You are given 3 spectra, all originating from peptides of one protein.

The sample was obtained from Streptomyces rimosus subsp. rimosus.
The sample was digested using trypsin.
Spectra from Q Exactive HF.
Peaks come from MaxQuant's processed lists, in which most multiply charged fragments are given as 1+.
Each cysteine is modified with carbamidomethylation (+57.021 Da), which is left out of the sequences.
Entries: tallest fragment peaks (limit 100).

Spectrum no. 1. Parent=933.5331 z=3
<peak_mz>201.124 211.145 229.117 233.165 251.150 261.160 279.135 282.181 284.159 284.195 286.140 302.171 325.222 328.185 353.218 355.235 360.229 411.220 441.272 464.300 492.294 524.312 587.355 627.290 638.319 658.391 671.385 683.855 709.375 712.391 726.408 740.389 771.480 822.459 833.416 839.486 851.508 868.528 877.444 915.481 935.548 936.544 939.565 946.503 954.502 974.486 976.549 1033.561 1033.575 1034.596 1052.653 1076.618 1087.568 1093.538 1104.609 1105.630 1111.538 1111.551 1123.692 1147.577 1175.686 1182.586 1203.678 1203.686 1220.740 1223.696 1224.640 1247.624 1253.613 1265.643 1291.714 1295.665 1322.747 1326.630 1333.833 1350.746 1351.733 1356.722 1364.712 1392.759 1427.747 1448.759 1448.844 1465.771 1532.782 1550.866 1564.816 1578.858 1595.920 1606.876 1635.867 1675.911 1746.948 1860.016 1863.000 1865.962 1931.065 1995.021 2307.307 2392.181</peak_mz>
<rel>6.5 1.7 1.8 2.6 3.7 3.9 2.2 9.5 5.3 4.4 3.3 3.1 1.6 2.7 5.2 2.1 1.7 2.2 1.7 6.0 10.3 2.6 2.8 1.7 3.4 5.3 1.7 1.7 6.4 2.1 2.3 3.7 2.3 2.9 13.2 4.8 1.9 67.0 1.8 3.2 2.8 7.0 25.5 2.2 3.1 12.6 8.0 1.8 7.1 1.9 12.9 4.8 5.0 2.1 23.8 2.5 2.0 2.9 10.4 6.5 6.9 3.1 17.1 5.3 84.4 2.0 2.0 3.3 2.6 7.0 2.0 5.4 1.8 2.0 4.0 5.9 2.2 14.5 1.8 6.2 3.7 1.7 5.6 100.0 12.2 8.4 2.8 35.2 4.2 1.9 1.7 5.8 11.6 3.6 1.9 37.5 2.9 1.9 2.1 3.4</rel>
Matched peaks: 587.355 y5+, 658.391 y6+ +A, 771.480 y7+ +L, 868.528 y8+ +P, 939.565 y9+ +A, 1052.653 y10+ +L, 1123.692 y11+ +A, 1220.740 y12+ +P, 1333.833 y13+ +L, 1448.844 y14+ +D, 1595.920 y15+ +F, 1105.630 y21++, 2307.307 y22+ +P, 284.195 b3+ +VAL, 355.235 b4+ +A, 492.294 b5+ +H, 726.408 b7+ +PH, 839.486 b8+ +L, 976.549 b9+ +H, 1033.575 b10+ +G, 1104.609 b11+ +A, 1203.678 b12+ +V, 1350.746 b13+ +F, 1465.771 b14+ +D, 1578.858 b15+ +L, 1675.911 b16+ +P, 1746.948 b17+ +A, 1931.065 b19+ +LA, 851.508 y8-NH3+, 464.300 a5+, 1076.618 a11+, 1175.686 a12+, 1322.747 a13+, 1550.866 a15+, 201.124 internal DL-CO, 211.145 internal LP, 229.117 internal DL, 251.150 internal HL, 282.181 internal LPA, 353.218 internal PALA
Best hit: VALAHPHLHGAVFDLPALAPLAGELIR, very strong, 99%

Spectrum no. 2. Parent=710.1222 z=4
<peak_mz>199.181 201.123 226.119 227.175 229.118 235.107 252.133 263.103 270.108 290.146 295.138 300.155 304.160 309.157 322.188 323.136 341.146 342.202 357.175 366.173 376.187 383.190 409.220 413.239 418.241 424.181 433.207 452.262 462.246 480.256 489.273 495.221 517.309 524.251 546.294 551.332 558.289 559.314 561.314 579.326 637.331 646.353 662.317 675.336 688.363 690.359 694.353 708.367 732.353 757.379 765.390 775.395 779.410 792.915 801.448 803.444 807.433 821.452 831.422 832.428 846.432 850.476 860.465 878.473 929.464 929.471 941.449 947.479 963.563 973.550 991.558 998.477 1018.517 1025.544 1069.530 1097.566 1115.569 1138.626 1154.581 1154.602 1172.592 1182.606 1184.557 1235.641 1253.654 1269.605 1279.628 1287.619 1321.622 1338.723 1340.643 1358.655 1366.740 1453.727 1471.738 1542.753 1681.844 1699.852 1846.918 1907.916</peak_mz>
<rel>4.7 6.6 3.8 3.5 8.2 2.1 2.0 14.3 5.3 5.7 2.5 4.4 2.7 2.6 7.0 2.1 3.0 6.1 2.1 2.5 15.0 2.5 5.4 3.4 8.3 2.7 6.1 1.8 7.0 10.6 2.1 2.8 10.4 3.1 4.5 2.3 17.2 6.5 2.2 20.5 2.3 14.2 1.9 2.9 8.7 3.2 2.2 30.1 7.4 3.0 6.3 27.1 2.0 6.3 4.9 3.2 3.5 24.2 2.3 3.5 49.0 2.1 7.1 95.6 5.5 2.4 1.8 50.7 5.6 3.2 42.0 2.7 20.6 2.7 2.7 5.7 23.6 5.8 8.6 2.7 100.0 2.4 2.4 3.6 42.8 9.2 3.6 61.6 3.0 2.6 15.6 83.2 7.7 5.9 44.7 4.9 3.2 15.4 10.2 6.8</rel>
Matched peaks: 290.146 y2+ +DR, 418.241 y3+ +K, 517.309 y4+ +V, 646.353 y5+ +E, 775.395 y6+ +E, 846.432 y7+ +A, 947.479 y8+ +T, 1018.517 y9+ +A, 1115.569 y10+ +P, 558.289 y10++, 1172.592 y11+ +G, 1287.619 y12+ +D, 1358.655 y13+ +A, 1471.738 y14+ +L, 792.915 y15++ +L, 1699.852 y16+ +D, 1846.918 y17+ +F, 322.188 b3+ +ALH, 409.220 b4+ +S, 480.256 b5+ +A, 579.326 b6+ +V, 708.367 b7+ +E, 821.452 b8+ +L, 878.473 b9+ +G, 991.558 b10+ +L, 1138.626 b11+ +F, 1253.654 b12+ +D, 1366.740 b13+ +L, 757.379 y6-H2O+, 929.471 y8-H2O+, 1097.566 y10-H2O+, 1154.581 y11-H2O+, 1269.605 y12-H2O+, 1340.643 y13-H2O+, 1453.727 y14-H2O+, 1681.844 y16-H2O+, 462.246 b5-H2O+, 561.314 b6-H2O+, 690.359 b7-H2O+, 803.444 b8-H2O+, 860.465 b9-H2O+, 973.550 b10-H2O+, 1235.641 b12-H2O+, 452.262 a5+, 551.332 a6+, 850.476 a9+, 963.563 a10+, 199.181 internal LL-CO, 201.123 internal VE-CO, 226.119 internal GPA, 227.175 internal LL, 229.118 internal VE, 235.107 internal FD-CO, 263.103 internal FD, 270.108 internal DGP, 300.155 internal AVE, 341.146 internal ADGP, 342.202 internal VEL, 357.175 internal LADG, 376.187 internal LFD, 413.239 internal AVEL, 433.207 internal GLFD, 489.273 internal LFDL
Best hit: ALHSAVELGLFDLLADGPATAEEVKDR, very strong, 99%

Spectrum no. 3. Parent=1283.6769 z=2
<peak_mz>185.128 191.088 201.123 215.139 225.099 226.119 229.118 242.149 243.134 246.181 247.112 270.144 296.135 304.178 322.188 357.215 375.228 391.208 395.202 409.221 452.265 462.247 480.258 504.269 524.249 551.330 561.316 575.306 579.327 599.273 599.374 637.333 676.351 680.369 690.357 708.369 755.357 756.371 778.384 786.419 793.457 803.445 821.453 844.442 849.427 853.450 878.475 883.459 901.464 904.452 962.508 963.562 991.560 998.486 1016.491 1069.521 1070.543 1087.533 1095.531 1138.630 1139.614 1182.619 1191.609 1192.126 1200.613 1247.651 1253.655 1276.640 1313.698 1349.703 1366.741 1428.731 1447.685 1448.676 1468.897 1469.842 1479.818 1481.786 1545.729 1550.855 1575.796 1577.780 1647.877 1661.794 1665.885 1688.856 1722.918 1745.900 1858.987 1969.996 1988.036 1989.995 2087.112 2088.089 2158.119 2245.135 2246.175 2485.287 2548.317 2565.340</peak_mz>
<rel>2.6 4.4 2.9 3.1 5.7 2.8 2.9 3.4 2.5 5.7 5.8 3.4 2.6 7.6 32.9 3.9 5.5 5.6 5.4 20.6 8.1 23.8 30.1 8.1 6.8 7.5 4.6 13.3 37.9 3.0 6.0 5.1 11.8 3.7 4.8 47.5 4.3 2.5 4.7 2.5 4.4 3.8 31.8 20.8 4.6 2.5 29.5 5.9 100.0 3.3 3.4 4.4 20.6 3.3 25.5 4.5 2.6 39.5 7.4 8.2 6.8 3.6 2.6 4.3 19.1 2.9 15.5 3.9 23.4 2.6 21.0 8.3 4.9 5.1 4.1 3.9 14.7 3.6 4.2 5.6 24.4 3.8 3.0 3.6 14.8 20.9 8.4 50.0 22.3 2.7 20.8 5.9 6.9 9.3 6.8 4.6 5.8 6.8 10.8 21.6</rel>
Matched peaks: 246.181 y2+ +VK, 375.228 y3+ +E, 504.269 y4+ +E, 575.306 y5+ +A, 676.351 y6+ +T, 844.442 y8+ +PA, 901.464 y9+ +G, 1016.491 y10+ +D, 1087.533 y11+ +A, 1200.613 y12+ +L, 1313.698 y13+ +L, 1428.731 y14+ +D, 1575.796 y15+ +F, 1745.900 y17+ +GL, 1858.987 y18+ +L, 1988.036 y19+ +E, 2087.112 y20+ +V, 2158.119 y21+ +A, 1191.609 y23++ +HS, 185.128 b2+ +AL, 322.188 b3+ +H, 409.221 b4+ +S, 480.258 b5+ +A, 579.327 b6+ +V, 708.369 b7+ +E, 821.453 b8+ +L, 878.475 b9+ +G, 991.560 b10+ +L, 1138.630 b11+ +F, 1253.655 b12+ +D, 1366.741 b13+ +L, 1479.818 b14+ +L, 1550.855 b15+ +A, 1665.885 b16+ +D, 1722.918 b17+ +G, 357.215 y3-H2O+, 883.459 y9-H2O+, 998.486 y10-H2O+, 1069.521 y11-H2O+, 1969.996 y19-H2O+, 304.178 b3-H2O+, 391.208 b4-H2O+, 462.247 b5-H2O+, 561.316 b6-H2O+, 690.357 b7-H2O+, 803.445 b8-H2O+, 1647.877 b16-H2O+, 452.265 a5+, 551.330 a6+, 793.457 a8+, 963.562 a10+, 201.123 internal VE-CO, 215.139 internal EL-CO, 225.099 internal HS, 226.119 internal GPA, 229.118 internal VE, 243.134 internal EL, 270.144 internal PAT, 296.135 internal HSA, 395.202 internal HSAV
Best hit: ALHSAVELGLFDLLADGPATAEEVK, very strong, 99%

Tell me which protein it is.
Demethylspheroidene O-methyltransferase (crtF1, A0ABY3YU44).

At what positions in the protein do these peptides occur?
ALHSAVELGLFDLLADGPATAEEVK (27-51), ALHSAVELGLFDLLADGPATAEEVKDR (27-53), VALAHPHLHGAVFDLPALAPLAGELIR (192-218).

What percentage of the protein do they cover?
Out of 344 residues, 54; that is 16%.